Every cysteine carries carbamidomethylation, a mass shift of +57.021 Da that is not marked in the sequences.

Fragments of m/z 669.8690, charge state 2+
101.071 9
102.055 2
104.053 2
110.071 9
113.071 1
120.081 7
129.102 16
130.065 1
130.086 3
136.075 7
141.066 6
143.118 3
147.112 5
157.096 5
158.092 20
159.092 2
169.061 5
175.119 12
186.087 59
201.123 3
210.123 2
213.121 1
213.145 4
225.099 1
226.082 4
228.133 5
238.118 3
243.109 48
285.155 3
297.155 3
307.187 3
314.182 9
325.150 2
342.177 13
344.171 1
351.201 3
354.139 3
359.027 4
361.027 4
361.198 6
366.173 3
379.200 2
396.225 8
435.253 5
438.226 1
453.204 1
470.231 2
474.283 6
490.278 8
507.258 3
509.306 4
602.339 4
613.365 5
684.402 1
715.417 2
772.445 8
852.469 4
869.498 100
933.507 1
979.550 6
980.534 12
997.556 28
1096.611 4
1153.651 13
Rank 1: NAGVQPGLQIWR [99%]
Modified residues: none; Theoretical neutral mass: 1337.7204 Da; Share of listed intensity explained: 79%; Bond coverage: 10 of 11; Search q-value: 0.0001; Measured neutral mass: 1337.723 Da; Stretches of unproven order: N1-A2
Fragment matches:
101.071 9 immonium Q
102.055 2 ?
104.053 2 ?
110.071 9 ?
113.071 1 ?
120.081 7 ?
129.102 16 internal GV-CO
130.065 1 ?
130.086 3 ?
136.075 7 ?
141.066 6 ?
143.118 3 ?
147.112 5 ?
157.096 5 internal GV
158.092 20 a(2)+
159.092 2 immonium W
169.061 5 b(2)-NH3+
175.119 12 y(1)+
186.087 59 b(2)+
201.123 3 ?
210.123 2 ?
213.121 1 ?
213.145 4 ?
225.099 1 b(3)-H2O+
226.082 4 b(3)-NH3+
228.133 5 internal VQ
238.118 3 ?
243.109 48 b(3)+
285.155 3 internal GVQ
297.155 3 ?
307.187 3 ?
314.182 9 a(4)+
325.150 2 b(4)-NH3+
342.177 13 b(4)+
344.171 1 y(2)-NH3+
351.201 3 ?
354.139 3 ?
359.027 4 ?
361.027 4 ?
361.198 6 y(2)+
366.173 3 ?
379.200 2 ?
396.225 8 internal QPGL
435.253 5 y(7)++
438.226 1 ?
453.204 1 b(5)-NH3+
470.231 2 b(5)+
474.283 6 y(3)+
490.278 8 ?
507.258 3 ?
509.306 4 internal PGLQI
602.339 4 y(4)+
613.365 5 ?
684.402 1 ?
715.417 2 y(5)+
772.445 8 y(6)+
852.469 4 y(7)-NH3+
869.498 100 y(7)+
933.507 1 ?
979.550 6 ?
980.534 12 y(8)-NH3+
997.556 28 y(8)+
1096.611 4 ?
1153.651 13 y(10)+

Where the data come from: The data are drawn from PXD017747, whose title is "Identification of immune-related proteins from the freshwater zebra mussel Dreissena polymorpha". Organism(s): Dreissena polymorpha. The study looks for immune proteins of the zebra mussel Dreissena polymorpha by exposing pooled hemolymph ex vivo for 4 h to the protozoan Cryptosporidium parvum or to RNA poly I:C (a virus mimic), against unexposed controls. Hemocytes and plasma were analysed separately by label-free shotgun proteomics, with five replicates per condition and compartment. The proteins had been digested by trypsin. Instrument | Q Exactive HF.